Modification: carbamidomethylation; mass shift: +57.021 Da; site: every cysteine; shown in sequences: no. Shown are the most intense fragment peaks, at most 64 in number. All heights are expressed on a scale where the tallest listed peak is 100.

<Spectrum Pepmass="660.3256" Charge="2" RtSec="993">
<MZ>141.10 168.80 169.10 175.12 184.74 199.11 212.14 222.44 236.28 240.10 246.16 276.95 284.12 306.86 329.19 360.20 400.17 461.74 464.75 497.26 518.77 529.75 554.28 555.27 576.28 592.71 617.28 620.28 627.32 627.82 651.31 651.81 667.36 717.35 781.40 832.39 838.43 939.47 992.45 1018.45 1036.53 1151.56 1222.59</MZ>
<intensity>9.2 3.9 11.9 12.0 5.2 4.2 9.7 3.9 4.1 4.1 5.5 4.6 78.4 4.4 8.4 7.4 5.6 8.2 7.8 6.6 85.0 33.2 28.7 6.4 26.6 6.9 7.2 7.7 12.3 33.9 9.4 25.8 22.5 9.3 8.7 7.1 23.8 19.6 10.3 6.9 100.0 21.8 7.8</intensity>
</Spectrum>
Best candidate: PADPTGNLGHNAR - 99%
Theoretical neutral mass: 1318.6378 Da; Protein: 2'-5'-oligoadenylate synthase 3 (OAS3, Q9Y6K5); Location: 1041-1053; Taxon: Homo sapiens; Precursor neutral mass: 1318.637 Da; Residues the ladder does not order: none
Assignments:
a2	141.10
b2	169.10
y1	175.12
internal PT	199.11
y2	246.16
b3	284.12
y3	360.20
y4	497.26
y10++	518.77
y5	554.28
y11++	576.28
p-NH3++	651.81
y6	667.36
y7	781.40
y8	838.43
y9	939.47
y10	1036.53
y11	1151.56
y12	1222.59

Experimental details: The sample comes from Homo sapiens. Fragmentation mode: HCD.